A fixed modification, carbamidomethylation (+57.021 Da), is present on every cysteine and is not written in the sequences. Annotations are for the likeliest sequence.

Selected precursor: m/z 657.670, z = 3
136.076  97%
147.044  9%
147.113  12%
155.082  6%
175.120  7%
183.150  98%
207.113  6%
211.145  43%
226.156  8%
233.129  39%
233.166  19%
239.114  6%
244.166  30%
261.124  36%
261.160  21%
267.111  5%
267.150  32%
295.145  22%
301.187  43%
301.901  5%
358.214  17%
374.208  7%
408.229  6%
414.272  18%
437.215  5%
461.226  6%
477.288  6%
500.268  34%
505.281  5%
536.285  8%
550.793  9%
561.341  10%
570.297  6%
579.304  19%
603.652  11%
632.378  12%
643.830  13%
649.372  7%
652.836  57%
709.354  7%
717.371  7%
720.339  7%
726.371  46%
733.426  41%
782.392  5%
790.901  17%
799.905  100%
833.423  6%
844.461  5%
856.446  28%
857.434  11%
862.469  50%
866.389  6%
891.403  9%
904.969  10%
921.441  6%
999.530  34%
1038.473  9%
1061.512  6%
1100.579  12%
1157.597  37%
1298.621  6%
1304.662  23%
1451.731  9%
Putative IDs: unknown

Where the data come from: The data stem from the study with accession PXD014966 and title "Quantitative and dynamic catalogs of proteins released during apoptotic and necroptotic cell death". The sample is from Homo sapiens. Experimental condition: time: 3 h; method: label-free. For digestion, trypsin was used. Precursors were fragmented using HCD.